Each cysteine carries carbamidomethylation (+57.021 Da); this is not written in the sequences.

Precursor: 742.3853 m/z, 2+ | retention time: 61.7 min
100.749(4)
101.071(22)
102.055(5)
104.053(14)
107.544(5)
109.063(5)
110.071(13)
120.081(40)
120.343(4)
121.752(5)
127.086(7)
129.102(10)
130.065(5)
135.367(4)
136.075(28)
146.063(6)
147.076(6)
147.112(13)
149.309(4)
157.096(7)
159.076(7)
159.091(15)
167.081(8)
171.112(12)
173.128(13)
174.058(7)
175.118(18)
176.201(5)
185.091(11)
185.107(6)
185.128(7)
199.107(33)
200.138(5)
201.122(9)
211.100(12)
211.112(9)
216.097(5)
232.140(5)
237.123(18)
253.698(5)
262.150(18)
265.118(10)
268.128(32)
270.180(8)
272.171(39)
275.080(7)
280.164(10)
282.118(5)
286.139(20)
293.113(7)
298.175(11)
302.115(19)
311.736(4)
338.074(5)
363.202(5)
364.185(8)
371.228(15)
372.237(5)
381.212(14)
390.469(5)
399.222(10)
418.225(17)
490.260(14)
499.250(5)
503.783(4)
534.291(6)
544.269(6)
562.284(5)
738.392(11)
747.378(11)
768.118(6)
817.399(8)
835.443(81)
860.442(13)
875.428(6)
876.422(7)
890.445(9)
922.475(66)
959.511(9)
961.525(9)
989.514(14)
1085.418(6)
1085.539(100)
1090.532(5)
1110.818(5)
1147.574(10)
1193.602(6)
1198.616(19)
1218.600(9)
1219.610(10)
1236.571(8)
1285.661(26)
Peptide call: TPSIYSPPFYVGR
Estimated probability: 0.99
Other possibilities: none found
PTMs: none | Chemical formula: C71H102N16O19 | Explained intensity: 55% | Source protein: TNF receptor-associated factor 3-like (LOC116308925, A0A6P8J6B2) | Protein positions: 378-390 | Stretches of unproven order: T1-P2, P8-V11
Annotation:
120.081  imm(F)
129.102  internal-VG-CO
136.075  imm(Y)
157.096  internal-VG
167.081  internal-PS-H2O
171.112  a2
173.128  internal-SI-CO
175.118  y1
185.091  internal-PS
199.107  b2
201.122  internal-SI
232.140  y2
268.128  b3-H2O
280.164  internal-PSI-H2O
286.139  b3
298.175  internal-PSI
364.185  internal-SIY
371.228  a4
381.212  b4-H2O
399.222  b4
418.225  y7 2+
534.291  a5
544.269  b5-H2O
562.284  b5
738.392  y6
835.443  y7
922.475  y8
1085.539  y9
1198.616  y10
1285.661  y11

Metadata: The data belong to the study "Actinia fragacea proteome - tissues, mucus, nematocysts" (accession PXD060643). The sample was obtained from Actinia fragacea. Sample conditions: material: nematocysts; extract: SDT buffer protein extract, trypsin digest. For digestion, trypsin was used. Acquisition was done on Q Exactive HF.